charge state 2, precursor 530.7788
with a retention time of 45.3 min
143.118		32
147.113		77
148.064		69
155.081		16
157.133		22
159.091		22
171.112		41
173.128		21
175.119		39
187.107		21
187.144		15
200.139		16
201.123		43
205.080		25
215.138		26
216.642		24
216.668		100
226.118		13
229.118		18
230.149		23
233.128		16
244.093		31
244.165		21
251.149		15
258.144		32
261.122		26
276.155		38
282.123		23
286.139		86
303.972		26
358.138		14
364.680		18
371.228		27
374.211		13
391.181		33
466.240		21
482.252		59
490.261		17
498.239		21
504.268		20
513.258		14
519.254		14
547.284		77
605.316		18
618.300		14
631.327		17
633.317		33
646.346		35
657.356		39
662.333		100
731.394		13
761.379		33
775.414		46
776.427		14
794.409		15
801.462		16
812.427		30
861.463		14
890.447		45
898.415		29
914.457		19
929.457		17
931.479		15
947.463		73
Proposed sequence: LGDLGTIDEK
Confidence: confident, 99%
Modifications: none
Formula: C45H77N11O18
Mass error: -1.7 ppm
Share of listed intensity explained: 35%
Backbone bonds with an ion: 9 of 9
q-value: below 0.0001
Precursor neutral mass: 1059.543 Da
Identified fragments: 147.113 y1 +K, 276.155 y2 +E, 391.181 y3 +D, 504.268 y4 +I, 605.316 y5 +T, 662.333 y6 +G, 775.414 y7 +L, 890.447 y8 +D, 947.463 y9 +G, 171.112 b2 +LG, 286.139 b3 +D, 914.457 b9, 929.457 y9-H2O, 143.118 a2, 258.144 a3

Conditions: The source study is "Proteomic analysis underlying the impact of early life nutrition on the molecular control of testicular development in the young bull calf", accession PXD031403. The specimen is from Bos taurus. Digestion: trypsin. Instrument: Q Exactive; fragmentation: HCD.